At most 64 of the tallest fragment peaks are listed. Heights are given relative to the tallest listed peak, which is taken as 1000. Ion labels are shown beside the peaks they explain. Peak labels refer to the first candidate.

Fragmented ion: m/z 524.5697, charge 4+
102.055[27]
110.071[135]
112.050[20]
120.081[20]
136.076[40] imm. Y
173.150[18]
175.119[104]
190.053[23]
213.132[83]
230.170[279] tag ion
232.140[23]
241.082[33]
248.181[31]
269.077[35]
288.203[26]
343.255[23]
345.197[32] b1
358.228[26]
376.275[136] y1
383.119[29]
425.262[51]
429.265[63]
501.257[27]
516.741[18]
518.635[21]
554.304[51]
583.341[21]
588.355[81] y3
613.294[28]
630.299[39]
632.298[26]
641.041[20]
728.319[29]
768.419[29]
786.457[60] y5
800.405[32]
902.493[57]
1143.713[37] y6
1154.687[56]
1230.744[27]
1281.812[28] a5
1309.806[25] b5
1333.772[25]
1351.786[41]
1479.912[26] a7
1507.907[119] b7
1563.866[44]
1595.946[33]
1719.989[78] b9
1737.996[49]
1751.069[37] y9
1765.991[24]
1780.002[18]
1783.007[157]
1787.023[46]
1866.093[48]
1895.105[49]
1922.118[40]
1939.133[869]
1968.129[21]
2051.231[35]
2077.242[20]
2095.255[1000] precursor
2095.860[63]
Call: [TMT6plex]-DYSK[TMT6plex]K[TMT6plex]PTPDK[TMT6plex]
Posterior probability: 90%
Modifications: a TMT 6/10/11-plex tag on the N-terminus, a TMT 6/10/11-plex tag on K4, a TMT 6/10/11-plex tag on K5 and a TMT 6/10/11-plex tag on K10 | Monoisotopic mass: 2094.2496 Da | Precursor mass error: +0.0 ppm | Matched intensity: 41% | Backbone bonds with an ion: 5 of 9 | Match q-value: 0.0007 | Measured neutral mass: 2094.250 Da | Order taken from the database: Y2-K4, P6-T7, P8-D9

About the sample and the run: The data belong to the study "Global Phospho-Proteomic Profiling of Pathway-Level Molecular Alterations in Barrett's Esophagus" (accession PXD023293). The sample was taken from Homo sapiens. Conditions of this sample: material: esophageal biopsy; multiplexed: Barrett's esophagus, paired adjacent normal and non-Barrett's control biopsies. The protease here was trypsin. Note that the instrument was Q Exactive HF-X. Fragments with a clear isotope pattern were recalculated as singly charged ions.